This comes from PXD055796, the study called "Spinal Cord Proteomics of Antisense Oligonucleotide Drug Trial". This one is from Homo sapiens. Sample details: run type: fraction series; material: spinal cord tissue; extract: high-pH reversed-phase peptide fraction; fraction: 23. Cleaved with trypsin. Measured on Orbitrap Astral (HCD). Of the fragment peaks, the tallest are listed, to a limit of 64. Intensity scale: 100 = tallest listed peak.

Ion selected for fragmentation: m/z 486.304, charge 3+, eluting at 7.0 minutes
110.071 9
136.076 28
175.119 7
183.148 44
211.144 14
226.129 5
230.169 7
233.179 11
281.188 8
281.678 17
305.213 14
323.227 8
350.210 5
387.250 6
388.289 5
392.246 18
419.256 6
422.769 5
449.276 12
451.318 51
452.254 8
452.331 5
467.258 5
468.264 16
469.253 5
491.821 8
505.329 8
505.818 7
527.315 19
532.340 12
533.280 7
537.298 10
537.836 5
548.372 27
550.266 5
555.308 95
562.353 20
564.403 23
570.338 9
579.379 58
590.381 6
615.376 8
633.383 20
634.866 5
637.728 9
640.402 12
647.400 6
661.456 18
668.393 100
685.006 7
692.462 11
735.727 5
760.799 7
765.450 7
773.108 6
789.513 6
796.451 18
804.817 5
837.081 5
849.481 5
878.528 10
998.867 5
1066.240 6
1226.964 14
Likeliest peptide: [TMTpro]-SYLPIQK[TMTpro] (0.99)
Modified residues: a TMTpro tag on the N-terminus and a TMTpro tag on K7 | Chemical formula: C56[13C]14H115N11[15N]4O17 | Share of listed intensity explained: 57% | Backbone bonds with an ion: 6 of 6 | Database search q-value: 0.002 | Taxon: Homo sapiens | Stretches of unproven order: none
Assignments:
Imm-Y: 136.08
int(LP-CO): 183.15
int(LP): 211.14
y2-NH3²⁺: 281.68
tag ion: 305.21
b1: 392.25
y1: 451.32
a2: 527.32
b2-H2O: 537.30
b2: 555.31
y2-NH3: 562.35
y2: 579.38
a3: 640.40
b3: 668.39
y3: 692.46
b4: 765.45
y4: 789.51
b5: 878.53